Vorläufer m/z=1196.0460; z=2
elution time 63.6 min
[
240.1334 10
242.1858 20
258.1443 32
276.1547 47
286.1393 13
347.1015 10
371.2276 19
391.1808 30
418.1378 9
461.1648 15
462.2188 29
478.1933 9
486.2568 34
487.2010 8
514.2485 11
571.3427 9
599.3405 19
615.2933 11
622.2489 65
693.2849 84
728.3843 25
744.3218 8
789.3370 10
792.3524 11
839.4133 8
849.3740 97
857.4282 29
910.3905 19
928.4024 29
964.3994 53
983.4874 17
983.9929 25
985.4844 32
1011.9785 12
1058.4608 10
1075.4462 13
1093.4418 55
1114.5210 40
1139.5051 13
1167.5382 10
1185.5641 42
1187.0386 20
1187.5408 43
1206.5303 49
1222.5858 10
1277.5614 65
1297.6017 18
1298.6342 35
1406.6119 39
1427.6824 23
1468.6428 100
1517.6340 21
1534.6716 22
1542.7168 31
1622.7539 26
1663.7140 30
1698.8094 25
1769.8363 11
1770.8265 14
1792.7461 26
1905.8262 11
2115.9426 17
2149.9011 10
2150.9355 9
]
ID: IKEDLEEQEALEDGVAC[Carbamidomethyl]ADEK
Confidence: firm
Molecular formula: C98H159N25O42S; Intensity explained: 79%; Bonds covered: 19 of 20; Protein match: Small subunit processome component 20 homolog (UTP20, O75691); Protein's organism: Homo sapiens; Stretches of unproven order: E20-K21
Explained peaks: 276.1547: y(2) +EK, 391.1808: y(3) +D, 462.2188: y(4) +A, 622.2489: y(5) +C[Carbamidomethyl], 693.2849: y(6) +A, 792.3524: y(7) +V, 849.3740: y(8) +G, 964.3994: y(9) +D, 1093.4418: y(10) +E, 1206.5303: y(11) +L, 1277.5614: y(12) +A, 1406.6119: y(13) +E, 1534.6716: y(14) +Q, 1663.7140: y(15) +E, 1792.7461: y(16) +E, 1905.8262: y(17) +L, 2149.9011: y(19) +ED, 1075.4462: y(19)²⁺, 1139.5051: y(20)²⁺ +K, 242.1858: b(2) +IK, 371.2276: b(3) +E, 486.2568: b(4) +D, 599.3405: b(5) +L, 728.3843: b(6) +E, 857.4282: b(7) +E, 985.4844: b(8) +Q, 1114.5210: b(9) +E, 1185.5641: b(10) +A, 1298.6342: b(11) +L, 1427.6824: b(12) +E, 1542.7168: b(13) +D, 1698.8094: b(15) +GV, 1769.8363: b(16) +A, 2115.9426: b(19) +C[Carbamidomethyl]AD, 1058.4608: b(19)²⁺, 258.1443: y(2)-H2O, 1517.6340: y(14)-NH3, 839.4133: b(7)-H2O, 1167.5382: b(10)-H2O, 571.3427: a(5), 1187.0386: parent-H2O²⁺, 1187.5408: parent-NH3²⁺, 347.1015: C[Carbamidomethyl]AD internal, 418.1378: AC[Carbamidomethyl]AD internal, 487.2010: EDLE internal, 1770.8265: b(16) M+1

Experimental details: Organism of origin: Homo sapiens. Sample conditions: strain: K562; treatment: none (nuclear proteome); extract: nuclear extract, FASP digest; method: label-free, SAX fractionation; fraction: SAX pH 3. Digestion was done with trypsin. MS2 fragmentation method: HCD.